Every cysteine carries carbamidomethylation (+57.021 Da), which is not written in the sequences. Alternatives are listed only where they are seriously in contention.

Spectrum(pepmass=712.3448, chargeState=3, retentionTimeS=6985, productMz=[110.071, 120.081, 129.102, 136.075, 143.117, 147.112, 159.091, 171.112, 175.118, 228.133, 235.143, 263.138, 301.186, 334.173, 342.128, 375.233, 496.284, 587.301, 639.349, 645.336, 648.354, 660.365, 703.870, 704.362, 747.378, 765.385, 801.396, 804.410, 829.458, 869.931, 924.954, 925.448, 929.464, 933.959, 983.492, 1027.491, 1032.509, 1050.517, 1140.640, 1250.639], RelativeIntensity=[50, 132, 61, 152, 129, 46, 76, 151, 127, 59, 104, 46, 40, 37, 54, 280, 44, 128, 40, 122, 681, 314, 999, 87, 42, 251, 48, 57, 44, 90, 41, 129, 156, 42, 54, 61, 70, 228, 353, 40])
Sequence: VYALDAVFDNPEDVPEDVK
Assignment confidence: very likely
Runners-up: -
Modifications: none
Mass error: +0.9 ppm
Cleavages seen: 6 of 18
Order not shown by the fragments: V1-Y2, L4-N10, P11-E12, D13-V14, P15-V18
Assigned peaks: 147.112 -> y1; 587.301 -> y5; 801.396 -> y7; 1027.491 -> y9; 263.138 -> b2; 334.173 -> b3; 129.102 -> y1-H2O; 235.143 -> a2; 120.081 -> F immonium; 136.075 -> Y immonium

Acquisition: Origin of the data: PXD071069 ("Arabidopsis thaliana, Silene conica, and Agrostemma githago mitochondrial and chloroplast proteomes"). The study asks how loss of mitochondrial tRNA and ribosomal protein genes has reshaped the mitochondrial translation machinery, by comparing proteomes of purified mitochondria, purified chloroplasts and total leaf tissue across flowering plants with different mitochondrial gene content. Two biological replicates were taken per species and sample type. This subset holds the Arabidopsis thaliana purified chloroplast replicates. Conditions of this sample: organism: Arabidopsis thaliana; strain: Col-0; material: purified chloroplasts from rosette leaves; time: about 9 weeks after sowing; medium: potting mix, short day (10 h light); extract: PreOmics iST lysis, S-trap tryptic digest. The sample was digested using trypsin. Setup: Q Exactive HF, HCD.